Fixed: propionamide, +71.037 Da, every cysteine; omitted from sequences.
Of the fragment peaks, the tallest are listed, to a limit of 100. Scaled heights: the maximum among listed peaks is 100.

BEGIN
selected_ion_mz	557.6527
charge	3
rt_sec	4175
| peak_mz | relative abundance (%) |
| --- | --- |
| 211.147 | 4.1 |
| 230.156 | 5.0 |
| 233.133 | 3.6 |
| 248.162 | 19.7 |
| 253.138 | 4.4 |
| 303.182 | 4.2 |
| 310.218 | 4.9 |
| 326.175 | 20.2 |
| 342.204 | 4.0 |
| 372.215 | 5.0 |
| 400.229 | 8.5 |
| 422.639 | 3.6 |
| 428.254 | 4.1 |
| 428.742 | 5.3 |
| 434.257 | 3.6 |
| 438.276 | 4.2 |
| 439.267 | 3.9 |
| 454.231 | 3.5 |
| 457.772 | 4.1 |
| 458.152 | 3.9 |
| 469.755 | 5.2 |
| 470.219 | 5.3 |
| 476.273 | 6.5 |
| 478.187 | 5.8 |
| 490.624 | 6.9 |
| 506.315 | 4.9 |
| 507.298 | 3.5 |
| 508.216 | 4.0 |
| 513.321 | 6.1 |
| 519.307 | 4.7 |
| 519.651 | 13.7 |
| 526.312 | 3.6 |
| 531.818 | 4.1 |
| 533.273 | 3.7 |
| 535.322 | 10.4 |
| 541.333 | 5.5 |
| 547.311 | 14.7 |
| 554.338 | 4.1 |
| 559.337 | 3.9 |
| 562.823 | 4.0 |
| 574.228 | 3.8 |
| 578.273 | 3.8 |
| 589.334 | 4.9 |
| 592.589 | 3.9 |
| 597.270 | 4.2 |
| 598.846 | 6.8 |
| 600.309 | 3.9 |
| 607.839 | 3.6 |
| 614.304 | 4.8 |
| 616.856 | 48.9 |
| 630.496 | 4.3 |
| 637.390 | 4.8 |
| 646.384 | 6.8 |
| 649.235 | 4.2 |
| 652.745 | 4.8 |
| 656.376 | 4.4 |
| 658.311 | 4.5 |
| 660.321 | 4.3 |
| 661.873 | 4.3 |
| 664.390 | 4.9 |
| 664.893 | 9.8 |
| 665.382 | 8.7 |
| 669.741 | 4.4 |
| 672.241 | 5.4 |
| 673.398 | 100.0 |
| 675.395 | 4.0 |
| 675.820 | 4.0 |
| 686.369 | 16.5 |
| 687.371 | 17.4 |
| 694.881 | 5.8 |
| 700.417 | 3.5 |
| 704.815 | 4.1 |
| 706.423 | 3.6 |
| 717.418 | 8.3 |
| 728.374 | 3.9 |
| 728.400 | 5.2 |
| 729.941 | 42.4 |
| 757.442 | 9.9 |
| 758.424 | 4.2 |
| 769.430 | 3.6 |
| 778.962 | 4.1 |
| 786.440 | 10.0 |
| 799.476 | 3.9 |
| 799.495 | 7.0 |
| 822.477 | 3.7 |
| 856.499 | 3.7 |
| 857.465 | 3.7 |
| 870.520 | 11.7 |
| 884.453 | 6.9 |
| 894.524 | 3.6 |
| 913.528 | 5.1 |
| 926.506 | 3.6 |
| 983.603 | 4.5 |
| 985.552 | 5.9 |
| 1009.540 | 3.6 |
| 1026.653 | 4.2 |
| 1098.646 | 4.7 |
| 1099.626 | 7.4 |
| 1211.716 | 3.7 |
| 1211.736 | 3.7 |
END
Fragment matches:
y2 248.162
b3 326.175
y8-17(2+) 400.229
internal PVAVA 438.276
y4 476.273
y10(2+) 535.322
y5 547.311
b10(2+) 562.823
y11(2+) 616.856
y6 646.384
y12-18(2+) 664.390
y12(2+) 673.398
y7 717.418
y13(2+) 729.941
b6 758.424
Top hit: DPILYRPVAVALDTK
ID confidence: confident, 99%
Molecular formula: C77H127N19O22 | Calculated monoisotopic mass: 1669.9403 Da | Share of listed intensity explained: 41% | Bonds covered: 10 of 14 | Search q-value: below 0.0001 | Protein: Pyruvate kinase PKM (PKM, P14618) | Taxon: Homo sapiens | Precursor neutral mass: 1669.936 Da | Termini: one end was not made by the enzyme

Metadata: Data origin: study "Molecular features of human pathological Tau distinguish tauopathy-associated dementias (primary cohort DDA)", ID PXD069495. Sample from Homo sapiens. Sample conditions: material: cerebral cortex; clinical group: Alzheimer disease; extract: sarkosyl-insoluble fraction. Peptides were generated by digestion with trypsin. Spectrometer: timsTOF Pro.